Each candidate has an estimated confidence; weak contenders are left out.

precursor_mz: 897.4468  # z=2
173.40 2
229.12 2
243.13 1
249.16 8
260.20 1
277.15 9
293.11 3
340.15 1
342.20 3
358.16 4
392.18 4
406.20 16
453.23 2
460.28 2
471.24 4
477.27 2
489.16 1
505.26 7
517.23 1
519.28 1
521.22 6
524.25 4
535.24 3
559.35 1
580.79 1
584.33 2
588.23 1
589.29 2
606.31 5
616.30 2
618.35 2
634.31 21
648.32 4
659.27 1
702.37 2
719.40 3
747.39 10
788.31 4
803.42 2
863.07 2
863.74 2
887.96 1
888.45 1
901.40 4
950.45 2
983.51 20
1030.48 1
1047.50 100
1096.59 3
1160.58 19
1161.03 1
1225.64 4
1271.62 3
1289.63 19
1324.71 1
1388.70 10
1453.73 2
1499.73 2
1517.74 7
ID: IYEVEIPM[+15.9949]EDVAEIK
ID confidence: secure
Modifications: oxidation on M8 | Elemental formula: C80H128N16O28S | Theoretical neutral mass: 1792.8805 Da | Intensity explained: 90% | Bond coverage: 10 of 14 | Protein's organism: Ferrimicrobium acidiphilum
Fragment ions:
173.40 2 <?>
229.12 2 <int. EV>
243.13 1 <int. EI>
249.16 8 <a2>
260.20 1 <y2>
277.15 9 <b2>
293.11 3 <int. YE>
340.15 1 <int. EVE-H2O>
342.20 3 <int. VEI>
358.16 4 <int. EVE>
392.18 4 <int. YEV>
406.20 16 <b3>
453.23 2 <?>
460.28 2 <y4>
471.24 4 <int. EVEI>
477.27 2 <a4>
489.16 1 <int. PM[+15.9949]ED>
505.26 7 <b4>
517.23 1 <?>
519.28 1 <?>
521.22 6 <int. YEVE>
524.25 4 <y9^2+>
535.24 3 <?>
559.35 1 <y5>
580.79 1 <y10^2+>
584.33 2 <?>
588.23 1 <int. PM[+15.9949]EDV>
589.29 2 <?>
606.31 5 <a5>
616.30 2 <b5-H2O>
618.35 2 <?>
634.31 21 <b5>
648.32 4 <?>
659.27 1 <int. PM[+15.9949]EDVA>
702.37 2 <?>
719.40 3 <a6>
747.39 10 <b6>
788.31 4 <?>
803.42 2 <y7>
863.07 2 <?>
863.74 2 <?>
887.96 1 <?>
888.45 1 <parent-H2O^2+>
901.40 4 <?>
950.45 2 <y8>
983.51 20 <y9-CH4SO>
1030.48 1 <y9-NH3>
1047.50 100 <y9>
1096.59 3 <y10-CH4SO>
1160.58 19 <y10>
1161.03 1 <?>
1225.64 4 <y11-CH4SO>
1271.62 3 <y11-H2O>
1289.63 19 <y11>
1324.71 1 <y12-CH4SO>
1388.70 10 <y12>
1453.73 2 <?>
1499.73 2 <y13-H2O>
1517.74 7 <y13>

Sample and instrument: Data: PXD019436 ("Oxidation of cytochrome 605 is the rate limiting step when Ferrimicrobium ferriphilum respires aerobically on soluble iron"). This sample is of Ferrimicrobium acidiphilum DSM 19497 origin. Peptides were produced with trypsin as the protease. MS2 spectra: HCD, acquired on Orbitrap Fusion.